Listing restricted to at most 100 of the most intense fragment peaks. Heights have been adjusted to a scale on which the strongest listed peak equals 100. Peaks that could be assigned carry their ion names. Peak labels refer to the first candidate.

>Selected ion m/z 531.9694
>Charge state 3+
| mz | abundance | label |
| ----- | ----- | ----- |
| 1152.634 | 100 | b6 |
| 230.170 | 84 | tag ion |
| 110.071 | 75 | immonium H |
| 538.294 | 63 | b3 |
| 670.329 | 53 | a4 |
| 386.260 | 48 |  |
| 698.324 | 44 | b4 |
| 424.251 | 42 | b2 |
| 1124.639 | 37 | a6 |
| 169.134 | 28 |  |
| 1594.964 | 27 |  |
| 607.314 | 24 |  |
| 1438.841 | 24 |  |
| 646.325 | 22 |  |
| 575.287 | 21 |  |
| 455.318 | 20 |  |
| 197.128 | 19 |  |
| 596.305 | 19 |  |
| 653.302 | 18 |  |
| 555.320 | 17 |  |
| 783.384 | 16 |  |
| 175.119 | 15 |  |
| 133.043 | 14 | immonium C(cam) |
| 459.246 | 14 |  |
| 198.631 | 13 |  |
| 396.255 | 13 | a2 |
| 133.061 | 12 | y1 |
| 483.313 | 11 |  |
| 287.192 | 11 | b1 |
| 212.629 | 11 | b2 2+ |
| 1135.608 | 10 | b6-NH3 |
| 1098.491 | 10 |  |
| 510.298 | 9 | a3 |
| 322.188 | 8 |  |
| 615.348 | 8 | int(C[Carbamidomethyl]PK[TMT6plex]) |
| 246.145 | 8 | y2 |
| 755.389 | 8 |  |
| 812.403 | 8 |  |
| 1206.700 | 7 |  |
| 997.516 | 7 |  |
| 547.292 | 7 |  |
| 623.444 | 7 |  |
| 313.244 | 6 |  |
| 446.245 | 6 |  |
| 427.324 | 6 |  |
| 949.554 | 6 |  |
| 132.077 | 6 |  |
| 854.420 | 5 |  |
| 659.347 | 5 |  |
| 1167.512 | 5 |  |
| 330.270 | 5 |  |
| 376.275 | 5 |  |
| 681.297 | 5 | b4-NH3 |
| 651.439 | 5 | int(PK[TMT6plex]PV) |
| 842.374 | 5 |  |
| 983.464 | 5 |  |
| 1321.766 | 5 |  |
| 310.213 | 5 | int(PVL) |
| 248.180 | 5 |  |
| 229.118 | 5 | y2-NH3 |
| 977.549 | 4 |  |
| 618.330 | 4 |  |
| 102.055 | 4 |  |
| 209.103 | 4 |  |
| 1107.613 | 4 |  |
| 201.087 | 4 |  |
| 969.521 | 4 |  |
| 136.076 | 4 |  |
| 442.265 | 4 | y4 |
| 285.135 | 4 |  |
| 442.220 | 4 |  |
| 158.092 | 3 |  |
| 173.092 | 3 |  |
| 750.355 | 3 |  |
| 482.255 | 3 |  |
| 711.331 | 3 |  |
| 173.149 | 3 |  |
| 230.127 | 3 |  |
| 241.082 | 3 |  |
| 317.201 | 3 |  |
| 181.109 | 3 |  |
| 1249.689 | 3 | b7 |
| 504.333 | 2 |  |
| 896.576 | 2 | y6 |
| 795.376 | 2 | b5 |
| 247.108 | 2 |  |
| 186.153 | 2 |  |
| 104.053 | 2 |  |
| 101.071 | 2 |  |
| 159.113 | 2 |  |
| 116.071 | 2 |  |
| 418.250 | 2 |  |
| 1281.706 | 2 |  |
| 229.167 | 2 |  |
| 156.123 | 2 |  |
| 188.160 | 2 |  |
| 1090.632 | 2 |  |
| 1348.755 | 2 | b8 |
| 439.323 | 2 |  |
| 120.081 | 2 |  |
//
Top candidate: [TMT6plex]-GHNC[Carbamidomethyl]PK[TMT6plex]PVLN (prob. 99%)
Modified residues: a TMT 6/10/11-plex tag on the N-terminus, carbamidomethylation on C4 and a TMT 6/10/11-plex tag on K6
Elemental formula: C64[13C]8H118N18[15N]2O18S
Monoisotopic mass: 1592.8863 Da
Precursor mass error: +0.1 ppm
Explained intensity: 51%
Bonds covered: 9 of 9
Protein's organism: Homo sapiens
Precursor neutral mass: 1592.886 Da
Cleavage: one end was not made by the enzyme

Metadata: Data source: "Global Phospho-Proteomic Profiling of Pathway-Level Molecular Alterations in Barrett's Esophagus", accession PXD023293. The sample originates from Homo sapiens. Enzyme used for proteolysis: trypsin. Analysis was carried out on Q Exactive HF-X. Charge deconvolution was applied to those fragments whose charge was readable.